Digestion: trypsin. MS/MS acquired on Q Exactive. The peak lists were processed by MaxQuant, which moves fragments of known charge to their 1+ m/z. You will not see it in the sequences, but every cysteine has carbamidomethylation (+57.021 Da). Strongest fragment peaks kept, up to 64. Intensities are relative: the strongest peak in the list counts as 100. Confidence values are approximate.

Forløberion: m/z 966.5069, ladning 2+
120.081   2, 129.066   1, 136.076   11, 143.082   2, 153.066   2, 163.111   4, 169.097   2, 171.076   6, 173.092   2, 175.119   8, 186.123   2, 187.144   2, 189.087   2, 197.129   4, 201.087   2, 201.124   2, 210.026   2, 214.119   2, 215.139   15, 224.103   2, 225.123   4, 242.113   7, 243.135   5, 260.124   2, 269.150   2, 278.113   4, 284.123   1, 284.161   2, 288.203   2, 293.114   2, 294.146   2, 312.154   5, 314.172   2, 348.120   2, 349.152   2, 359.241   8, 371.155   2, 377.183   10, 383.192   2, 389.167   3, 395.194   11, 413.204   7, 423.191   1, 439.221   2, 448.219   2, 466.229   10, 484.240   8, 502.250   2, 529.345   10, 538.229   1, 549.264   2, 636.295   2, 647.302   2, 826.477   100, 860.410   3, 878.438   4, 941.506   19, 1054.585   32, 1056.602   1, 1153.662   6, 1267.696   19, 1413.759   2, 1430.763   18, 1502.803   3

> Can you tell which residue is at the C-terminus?
Arginine, R.

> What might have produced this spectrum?
EISTAYNVLDPAEGIALR
How sure: 99%

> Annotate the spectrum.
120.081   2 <?>, 129.066   1 <?>, 136.076   11 <imm. Y>, 143.082   2 <?>, 153.066   2 <?>, 163.111   4 <?>, 169.097   2 <internal PA>, 171.076   6 <internal ST-H2O>, 173.092   2 <internal TA>, 175.119   8 <y1+>, 186.123   2 <internal NV-CO>, 187.144   2 <?>, 189.087   2 <internal ST>, 197.129   4 <?>, 201.087   2 <internal AE>, 201.124   2 <internal IS>, 210.026   2 <?>, 214.119   2 <internal NV>, 215.139   15 <a2+>, 224.103   2 <?>, 225.123   4 <b2-H2O+>, 242.113   7 <internal STA-H2O>, 243.135   5 <b2+>, 260.124   2 <internal STA>, 269.150   2 <?>, 278.113   4 <internal YN>, 284.123   1 <internal DPA>, 284.161   2 <?>, 288.203   2 <y2+>, 293.114   2 <?>, 294.146   2 <?>, 312.154   5 <b3-H2O+>, 314.172   2 <?>, 348.120   2 <?>, 349.152   2 <internal AYN>, 359.241   8 <y3+>, 371.155   2 <?>, 377.183   10 <internal YNV>, 383.192   2 <?>, 389.167   3 <?>, 395.194   11 <?>, 413.204   7 <b4-H2O+>, 423.191   1 <?>, 439.221   2 <?>, 448.219   2 <internal AYNV>, 466.229   10 <?>, 484.240   8 <b5-H2O+>, 502.250   2 <b5+>, 529.345   10 <y5+>, 538.229   1 <?>, 549.264   2 <?>, 636.295   2 <?>, 647.302   2 <b6-H2O+>, 826.477   100 <y8+>, 860.410   3 <b8-H2O+>, 878.438   4 <?>, 941.506   19 <y9+>, 1054.585   32 <y10+>, 1056.602   1 <?>, 1153.662   6 <y11+>, 1267.696   19 <y12+>, 1413.759   2 <?>, 1430.763   18 <y13+>, 1502.803   3 <?>

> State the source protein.
thioredoxin-dependent peroxiredoxin (tpxA, Q7X4K8), residues 110 to 127 (shared; other genes: 1).